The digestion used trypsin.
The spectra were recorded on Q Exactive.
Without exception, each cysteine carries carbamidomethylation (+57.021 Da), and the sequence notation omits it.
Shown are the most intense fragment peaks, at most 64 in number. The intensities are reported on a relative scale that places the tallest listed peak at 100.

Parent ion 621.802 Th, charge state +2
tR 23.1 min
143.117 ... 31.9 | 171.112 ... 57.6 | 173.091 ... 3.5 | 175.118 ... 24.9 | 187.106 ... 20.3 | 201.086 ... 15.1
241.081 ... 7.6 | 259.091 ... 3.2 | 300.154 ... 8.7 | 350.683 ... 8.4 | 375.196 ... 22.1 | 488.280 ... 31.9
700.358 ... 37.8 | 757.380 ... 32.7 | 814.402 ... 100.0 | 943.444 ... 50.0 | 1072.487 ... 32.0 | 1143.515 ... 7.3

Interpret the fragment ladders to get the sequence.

The 2+ precursor ion, m/z 621.802, has neutral mass 1241.589 Da.

y ladder, starting at 19.018 for water plus a proton, read from the C-terminus:
y1 175.118: +156.100 = R
y3 375.196: +200.078 = maybe A + E; order not shown
y4 488.280: +113.084 = L/I
y6 700.358: +212.078 = maybe D + P; order not shown
y7 757.380: +57.022 = G
y8 814.402: +57.022 = G
y9 943.444: +129.042 = E
y10 1072.487: +129.043 = E
y11 1143.515: +71.028 = A
The last y ion falls 99.08 short of MH+, which corresponds to V

Here is the b series, read from the N-terminus and starting from a proton (1.007):
b2 171.112: +170.105 = maybe A + V, or G + L/I; order not shown
b3 300.154: +129.042 = E

Together the steps give VAEEGG[212.078]L[200.078]R, with each open stretch written as its mass. Any L could be I.

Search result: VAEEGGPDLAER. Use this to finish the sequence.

The gap of 212.078 is PD, calculated 212.080.
The gap of 200.078 is AE, calculated 200.080.
Whole peptide: calculated 1241.589 Da, measured 1241.589.

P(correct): 99%
Identified fragments: {"814.402": "y8", "171.112": "b2", "943.444": "y9", "700.358": "y6", "757.380": "y7", "1072.487": "y10", "143.117": "a2", "488.280": "y4", "175.118": "y1", "375.196": "y3", "201.086": "internal AE", "300.154": "b3", "350.683": "y6++", "241.081": "internal EE-H2O", "1143.515": "y11", "173.091": "internal AE-CO", "259.091": "internal EE"}